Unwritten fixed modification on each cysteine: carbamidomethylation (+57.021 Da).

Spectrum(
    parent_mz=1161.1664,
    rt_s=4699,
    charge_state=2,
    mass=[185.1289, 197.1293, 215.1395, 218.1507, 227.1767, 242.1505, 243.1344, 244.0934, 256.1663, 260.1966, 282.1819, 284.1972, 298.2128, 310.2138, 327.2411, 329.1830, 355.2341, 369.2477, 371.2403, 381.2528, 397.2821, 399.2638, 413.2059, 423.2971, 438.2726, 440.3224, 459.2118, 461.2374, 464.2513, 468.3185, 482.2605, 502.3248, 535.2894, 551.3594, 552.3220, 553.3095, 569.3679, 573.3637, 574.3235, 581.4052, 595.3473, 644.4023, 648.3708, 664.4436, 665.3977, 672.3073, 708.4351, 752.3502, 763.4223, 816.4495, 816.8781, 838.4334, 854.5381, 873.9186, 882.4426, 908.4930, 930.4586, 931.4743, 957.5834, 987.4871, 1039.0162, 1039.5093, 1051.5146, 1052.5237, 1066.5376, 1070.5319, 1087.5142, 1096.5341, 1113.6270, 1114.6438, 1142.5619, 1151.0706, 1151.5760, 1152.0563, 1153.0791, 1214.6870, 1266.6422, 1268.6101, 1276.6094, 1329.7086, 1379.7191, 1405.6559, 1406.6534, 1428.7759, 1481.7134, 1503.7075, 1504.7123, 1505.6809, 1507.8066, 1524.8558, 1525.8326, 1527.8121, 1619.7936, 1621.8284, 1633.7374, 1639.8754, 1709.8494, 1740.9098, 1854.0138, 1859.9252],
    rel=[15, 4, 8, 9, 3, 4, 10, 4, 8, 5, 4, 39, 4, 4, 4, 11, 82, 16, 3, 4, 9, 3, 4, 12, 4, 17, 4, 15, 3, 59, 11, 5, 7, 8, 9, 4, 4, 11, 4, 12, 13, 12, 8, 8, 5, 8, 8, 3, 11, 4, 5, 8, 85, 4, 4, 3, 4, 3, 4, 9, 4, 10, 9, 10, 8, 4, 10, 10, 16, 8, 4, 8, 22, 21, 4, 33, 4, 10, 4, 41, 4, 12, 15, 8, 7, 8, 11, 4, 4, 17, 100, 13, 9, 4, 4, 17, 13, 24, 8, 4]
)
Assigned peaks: {"y2": 260.20, "y4": 502.32, "y5": 573.36, "y6": 644.40, "y8": 854.54, "y10": 1113.63, "y11": 1214.69, "y12": 1329.71, "y13": 1428.78, "y14": 1525.83, "y14(2+)": 763.42, "y15": 1639.88, "y16": 1740.91, "y17": 1854.01, "b2": 185.13, "b3": 284.20, "b4": 355.23, "b5": 468.32, "b6": 581.41, "y14-H2O": 1507.81, "b7-H2O": 664.44, "a4": 327.24, "a5": 440.32, "internal-PV": 197.13, "internal-IT": 215.14, "internal-II": 227.18, "internal-EI": 243.13, "internal-IAA": 256.17, "internal-PIA": 282.18, "internal-AII": 298.21, "internal-VPI": 310.21, "internal-ITN": 329.18, "internal-VPIA": 381.25, "internal-LVAI": 397.28, "internal-AIIT": 399.26, "internal-PVN(deam)T": 413.21, "internal-PIAAE": 482.26, "internal-PIAAEI": 595.35, "internal-PVN(deam)TCV": 672.31}
Matches:
  ALVAIITNPVN(deam)TCVPIAAEILK (prob. 99%)
Modified residues: deamidation on N11; Explained intensity: 62%; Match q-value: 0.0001; Neutral mass: 2320.318 Da; Residues whose order the peaks leave open: A1-L2, C13-V14, P15-I16, E19-I20, L21-K22

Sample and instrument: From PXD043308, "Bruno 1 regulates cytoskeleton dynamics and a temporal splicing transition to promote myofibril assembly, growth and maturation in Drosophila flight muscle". Organism of origin: Drosophila melanogaster. Proteins were proteolysed with trypsin. Spectra from Q Exactive HF, fragmentation method HCD.